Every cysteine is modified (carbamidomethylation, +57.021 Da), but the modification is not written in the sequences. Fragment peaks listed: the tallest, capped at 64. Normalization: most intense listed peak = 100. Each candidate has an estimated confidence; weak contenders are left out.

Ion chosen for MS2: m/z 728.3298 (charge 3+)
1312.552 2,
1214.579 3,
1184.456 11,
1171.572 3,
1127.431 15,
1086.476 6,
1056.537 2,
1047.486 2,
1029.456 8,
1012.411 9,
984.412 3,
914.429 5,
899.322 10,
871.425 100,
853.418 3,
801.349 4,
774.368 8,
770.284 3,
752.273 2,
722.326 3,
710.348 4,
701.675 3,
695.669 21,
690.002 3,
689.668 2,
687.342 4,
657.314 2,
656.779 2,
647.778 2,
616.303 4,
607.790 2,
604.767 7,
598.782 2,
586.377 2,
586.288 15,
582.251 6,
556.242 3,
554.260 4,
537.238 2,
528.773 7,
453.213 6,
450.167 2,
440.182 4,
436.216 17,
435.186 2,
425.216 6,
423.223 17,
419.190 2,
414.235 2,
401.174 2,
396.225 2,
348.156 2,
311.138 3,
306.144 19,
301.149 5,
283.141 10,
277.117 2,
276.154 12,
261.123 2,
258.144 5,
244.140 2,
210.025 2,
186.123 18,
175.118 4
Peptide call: SRSGS[+79.9663]SQELDGKPSASPQER (tentative, 40%); alternatively SRS[+79.9663]GSSQELDGKPSASPQER (doubtful, 35%); alternatively SRSGSS[+79.9663]QELDGKPSASPQER (doubtful, 15%); alternatively S[+79.9663]RSGSSQELDGKPSASPQER (doubtful, 5%)
The site of the modification is ambiguous.
Source protein: Serine/arginine repetitive matrix protein 2 (Srrm2, Q8BTI8); Protein's organism: Mus musculus
Interpreted peaks for the leading candidate:
ion	m/z
y1	175.118
y5	616.303
y6	687.342
y7	774.368
y8	871.425
y8^2	436.216
y10	1056.537
y10^2	528.773
y11	1171.572
y11^2	586.288
b2	244.140
b7	770.284
b8	899.322
b8^2	450.167
b9	1012.411
b10	1127.431
b11	1184.456
b12	1312.552
b12^2	656.779
y8-H2O	853.418
b7-H2O	752.273
b8-H3PO4	801.349
b8-H3PO4^2	401.174
b9-H3PO4	914.429
b10-H3PO4	1029.456
b11-H3PO4	1086.476
b12-H3PO4	1214.579
b12-H3PO4^2	607.790
b12-H2O^2	647.778
a9	984.412
p-H3PO4^3	695.669
p-H2O^3	722.326
internal GK	186.123
internal DGK	301.149
internal LDGK	414.235

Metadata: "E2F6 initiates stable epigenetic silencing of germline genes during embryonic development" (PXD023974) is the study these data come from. Species sampled: Mus musculus. Spectrometer: Q Exactive Plus.